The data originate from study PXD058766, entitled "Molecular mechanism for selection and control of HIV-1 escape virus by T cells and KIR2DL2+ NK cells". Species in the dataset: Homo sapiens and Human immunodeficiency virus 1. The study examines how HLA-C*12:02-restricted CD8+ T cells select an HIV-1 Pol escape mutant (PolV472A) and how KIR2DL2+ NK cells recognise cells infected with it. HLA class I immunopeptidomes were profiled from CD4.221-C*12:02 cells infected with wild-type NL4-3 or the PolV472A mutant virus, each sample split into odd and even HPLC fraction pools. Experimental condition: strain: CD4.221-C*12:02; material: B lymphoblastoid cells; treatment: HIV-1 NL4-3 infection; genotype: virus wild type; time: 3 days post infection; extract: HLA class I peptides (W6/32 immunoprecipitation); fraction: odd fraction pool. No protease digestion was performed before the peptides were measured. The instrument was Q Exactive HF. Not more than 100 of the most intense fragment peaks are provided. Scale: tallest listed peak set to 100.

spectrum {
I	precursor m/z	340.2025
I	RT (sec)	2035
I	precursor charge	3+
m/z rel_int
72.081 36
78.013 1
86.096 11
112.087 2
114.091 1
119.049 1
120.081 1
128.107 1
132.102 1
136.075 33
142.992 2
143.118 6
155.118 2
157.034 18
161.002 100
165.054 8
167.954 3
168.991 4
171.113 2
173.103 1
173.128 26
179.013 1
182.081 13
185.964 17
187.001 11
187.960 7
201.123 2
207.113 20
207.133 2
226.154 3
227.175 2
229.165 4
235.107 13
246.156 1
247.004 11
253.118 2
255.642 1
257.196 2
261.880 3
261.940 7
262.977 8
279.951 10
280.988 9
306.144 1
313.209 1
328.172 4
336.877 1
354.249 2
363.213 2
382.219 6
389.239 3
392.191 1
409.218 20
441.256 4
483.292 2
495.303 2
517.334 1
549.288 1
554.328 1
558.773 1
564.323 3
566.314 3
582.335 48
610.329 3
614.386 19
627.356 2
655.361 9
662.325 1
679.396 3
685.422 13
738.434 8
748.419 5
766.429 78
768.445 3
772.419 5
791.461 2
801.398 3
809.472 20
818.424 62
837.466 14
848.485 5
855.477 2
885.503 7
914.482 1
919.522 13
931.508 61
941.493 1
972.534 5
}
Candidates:
1. VAYAPKKEL (0.99)
Modified residues: none; Formula: C48H79N11O13; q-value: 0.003; From protein: DNA repair protein RAD51 homolog 1 (RAD51, Q06609); Neutral mass: 1017.586 Da
Fragment assignments: 72.081 (V immonium), 86.096 (L/I immonium), 114.091 (y1-H2O), 132.102 (y1), 136.075 (Y immonium), 143.118 (a2), 171.113 (b2), 389.239 (y3), 517.334 (y4), 614.386 (y5), 685.422 (y6), 848.485 (y7), 919.522 (y8)